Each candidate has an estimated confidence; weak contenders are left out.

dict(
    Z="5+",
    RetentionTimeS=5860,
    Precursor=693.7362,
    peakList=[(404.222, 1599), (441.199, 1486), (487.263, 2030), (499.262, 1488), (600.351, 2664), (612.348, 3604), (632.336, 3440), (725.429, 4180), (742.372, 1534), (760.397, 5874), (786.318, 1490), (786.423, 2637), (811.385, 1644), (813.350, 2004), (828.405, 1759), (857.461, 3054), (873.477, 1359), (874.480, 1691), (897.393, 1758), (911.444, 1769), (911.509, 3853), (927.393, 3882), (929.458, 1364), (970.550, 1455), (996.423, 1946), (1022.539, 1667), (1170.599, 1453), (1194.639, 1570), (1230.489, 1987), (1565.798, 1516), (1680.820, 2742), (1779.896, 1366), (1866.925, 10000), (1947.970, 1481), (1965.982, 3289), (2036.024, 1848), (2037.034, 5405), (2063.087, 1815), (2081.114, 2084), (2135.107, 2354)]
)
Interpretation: ANEFHDVNC(pam)EVVAVSVDSHFSHLAWINTPR
Match confidence: 0.99
Molecular formula: C153H226N44O47S
Share of listed intensity explained: 47%
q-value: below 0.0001
From protein: Thioredoxin-dependent peroxide reductase, mitochondrial (PRDX3, P30048)
Organism: Homo sapiens
Observed mass: 3463.645 Da
Stretches of unproven order: A1-V7, C9-E10, S18-F20, S21-H22, N27-R30
Annotation:
y(4): 487.263
y(5): 600.351
y(6): 786.423
b(7): 813.350
y(7): 857.461
b(8): 927.393
y(8): 970.550
y(10): 1194.639
b(10): 1230.489
y(13): 1565.798
y(14): 1680.820
y(15): 1779.896
y(16): 1866.925
y(17)-H2O: 1947.970
y(17): 1965.982
y(18): 2037.034

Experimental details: The sample was sourced from Homo sapiens. The sample: material: cerebral cortex; clinical group: chronic traumatic encephalopathy; extract: sarkosyl-insoluble fraction. Protein digestion was performed with trypsin. MS/MS acquired on timsTOF Pro.